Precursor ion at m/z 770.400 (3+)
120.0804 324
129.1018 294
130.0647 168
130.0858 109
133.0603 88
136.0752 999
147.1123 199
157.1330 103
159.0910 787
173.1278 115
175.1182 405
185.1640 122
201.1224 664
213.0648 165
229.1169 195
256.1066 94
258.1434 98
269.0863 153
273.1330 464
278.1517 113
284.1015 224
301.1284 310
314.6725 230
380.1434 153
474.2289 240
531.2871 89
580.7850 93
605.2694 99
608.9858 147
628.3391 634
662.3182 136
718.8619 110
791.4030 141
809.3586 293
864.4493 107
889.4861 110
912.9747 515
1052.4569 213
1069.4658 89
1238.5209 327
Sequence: LAWNPPLQDGGASISHYIIEK (60%)
Observed mass: 2308.178 Da
Assigned peaks: 136.08 (immonium Y), 159.09 (immonium W), 912.97 (y17²⁺), 129.10 (y1-H2O), 147.11 (y1), 662.32 (b6-NH3), 889.49 (y7), 130.09 (y1-NH3), 864.45 (y16²⁺), 157.13 (a2), 258.14 (y2-H2O)

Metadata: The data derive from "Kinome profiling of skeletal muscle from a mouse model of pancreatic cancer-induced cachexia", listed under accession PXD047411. The sample under study is from Mus musculus. Experimental condition: strain: C57BL/6J; material: quadriceps muscle; extract: multiplexed kinase inhibitor bead enrichment. Proteins were cut into peptides with trypsin. Data were collected with HCD fragmentation on Q Exactive HF.